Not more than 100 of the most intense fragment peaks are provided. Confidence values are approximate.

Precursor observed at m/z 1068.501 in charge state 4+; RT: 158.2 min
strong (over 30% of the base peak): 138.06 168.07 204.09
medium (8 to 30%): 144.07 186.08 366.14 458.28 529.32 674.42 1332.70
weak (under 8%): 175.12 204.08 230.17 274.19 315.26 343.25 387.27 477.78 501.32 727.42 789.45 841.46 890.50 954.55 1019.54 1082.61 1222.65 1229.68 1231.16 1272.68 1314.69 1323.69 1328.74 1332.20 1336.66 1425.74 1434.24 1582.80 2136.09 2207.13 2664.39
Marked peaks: 175.12 (y1), 274.19 (y2), 387.27 (y3), 674.42 (y6), 789.45 (y7), 890.50 (y8), 1019.54 (y9), 343.25 (b1), 458.28 (b2), 529.32 (b3), 727.42 (b5), 841.46 (b6), 954.55 (b7), 1082.61 (b8), 1229.68 (b9), 1328.74 (b10), 315.26 (a1), 501.32 (a3), 138.06 (HexNAc fragment oxonium), 144.07 (HexNAc fragment oxonium), 168.07 (HexNAc-2H2O oxonium), 186.08 (HexNAc-H2O oxonium), 204.09 (HexNAc oxonium), 366.14 (HexHexNAc oxonium), 1231.16 (Y0++), 1332.70 (Y1++), 1434.24 (Y2++), 2664.39 (Y1), 230.17 (whole tag)
Candidate: [+229.1629]-LDAPTNLQFVNETDSTVLVR with an N-glycan of about 1810 Da, composition not settled, probable

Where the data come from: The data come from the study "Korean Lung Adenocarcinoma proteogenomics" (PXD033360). Species: Homo sapiens. Sample details: material: lung tissue; clinical group: never-smoker lung adenocarcinoma without EGFR or ALK alteration; extract: tryptic peptides, high-pH reversed-phase fraction, global proteome; fraction: 8. Cleavage enzyme: trypsin. Run on Q Exactive, fragmented with HCD.